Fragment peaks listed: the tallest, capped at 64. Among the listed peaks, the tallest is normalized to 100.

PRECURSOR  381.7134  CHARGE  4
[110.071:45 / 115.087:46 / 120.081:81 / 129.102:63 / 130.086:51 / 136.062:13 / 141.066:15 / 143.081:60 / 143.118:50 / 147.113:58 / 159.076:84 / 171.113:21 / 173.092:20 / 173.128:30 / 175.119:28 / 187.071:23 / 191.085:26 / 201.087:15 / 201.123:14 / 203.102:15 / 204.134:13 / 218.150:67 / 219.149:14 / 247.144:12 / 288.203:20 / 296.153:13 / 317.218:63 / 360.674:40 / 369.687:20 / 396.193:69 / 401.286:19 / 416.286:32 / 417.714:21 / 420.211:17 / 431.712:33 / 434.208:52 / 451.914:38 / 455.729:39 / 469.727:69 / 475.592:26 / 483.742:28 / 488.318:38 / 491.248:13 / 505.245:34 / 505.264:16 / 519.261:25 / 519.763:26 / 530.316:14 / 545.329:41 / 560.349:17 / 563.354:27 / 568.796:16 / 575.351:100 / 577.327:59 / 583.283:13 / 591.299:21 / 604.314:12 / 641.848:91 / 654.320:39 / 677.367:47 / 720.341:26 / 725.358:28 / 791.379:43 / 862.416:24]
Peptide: VAAEARPEHFVVAK (0.99)
Mods: none | Molecular formula: C69H110N20O19 | Calculated monoisotopic mass: 1522.8256 Da | Error: -0.7 ppm | Bonds covered: 9 of 13 | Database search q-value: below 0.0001 | Species: Chlamydomonas reinhardtii | Stretches of unproven order: A5-H9
What each peak is:
| m/z | ion |
|---|---|
| 110.071 | H immonium |
| 120.081 | F immonium |
| 129.102 | y1-H2O |
| 130.086 | y1-NH3 |
| 143.118 | a2 |
| 147.113 | y1 |
| 171.113 | b2 |
| 201.123 | y2-NH3 |
| 218.150 | y2 |
| 317.218 | y3 |
| 416.286 | y4 |
| 451.914 | y12³⁺ |
| 475.592 | y13³⁺ |
| 563.354 | y5 |
| 577.327 | y10²⁺ |
| 604.314 | b11²⁺ |
| 641.848 | y11²⁺ |
| 677.367 | y12²⁺ |

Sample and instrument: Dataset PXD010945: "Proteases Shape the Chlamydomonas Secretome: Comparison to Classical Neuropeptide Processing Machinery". Organism of origin: Chlamydomonas reinhardtii. Cleaved with trypsin. Analysis was carried out on Orbitrap Fusion.